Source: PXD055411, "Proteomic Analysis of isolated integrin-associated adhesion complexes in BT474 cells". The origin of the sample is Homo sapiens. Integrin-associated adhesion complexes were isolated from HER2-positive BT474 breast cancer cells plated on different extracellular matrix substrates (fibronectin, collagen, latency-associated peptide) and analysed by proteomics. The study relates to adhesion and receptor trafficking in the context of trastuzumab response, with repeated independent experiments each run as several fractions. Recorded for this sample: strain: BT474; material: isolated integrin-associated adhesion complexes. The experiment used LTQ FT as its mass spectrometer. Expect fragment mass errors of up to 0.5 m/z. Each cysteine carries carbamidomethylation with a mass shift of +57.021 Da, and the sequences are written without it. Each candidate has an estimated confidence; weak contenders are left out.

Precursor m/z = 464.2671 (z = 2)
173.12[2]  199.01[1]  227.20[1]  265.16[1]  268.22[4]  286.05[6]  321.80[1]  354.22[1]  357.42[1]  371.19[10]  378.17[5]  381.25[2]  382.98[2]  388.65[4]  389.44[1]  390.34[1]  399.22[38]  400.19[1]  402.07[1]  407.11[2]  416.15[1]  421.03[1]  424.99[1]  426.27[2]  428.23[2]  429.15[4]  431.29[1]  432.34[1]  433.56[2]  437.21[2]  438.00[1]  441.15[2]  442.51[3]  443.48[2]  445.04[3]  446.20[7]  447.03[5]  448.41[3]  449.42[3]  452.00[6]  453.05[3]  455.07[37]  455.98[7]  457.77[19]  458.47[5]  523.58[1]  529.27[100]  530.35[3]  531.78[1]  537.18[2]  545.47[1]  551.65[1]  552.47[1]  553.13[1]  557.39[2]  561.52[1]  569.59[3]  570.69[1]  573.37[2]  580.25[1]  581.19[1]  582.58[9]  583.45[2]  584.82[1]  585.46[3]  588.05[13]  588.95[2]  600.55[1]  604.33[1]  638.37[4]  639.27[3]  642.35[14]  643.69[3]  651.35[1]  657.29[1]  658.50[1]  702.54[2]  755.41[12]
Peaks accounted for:
529.27 y_4
642.35 y_5
755.41 y_6
378.17 y_6++
173.12 b_2
286.05 b_3
399.22 b_4
268.22 b_3-H2O
371.19 a_4
455.07 p-H2O++
400.19 b_4 iso1
530.35 y_4 iso1
Likeliest peptide: DGLP[+15.9949]LPK[+15.9949]R (possible); ATLLPEAGR (unlikely)
More than one sequence is compatible with the scan.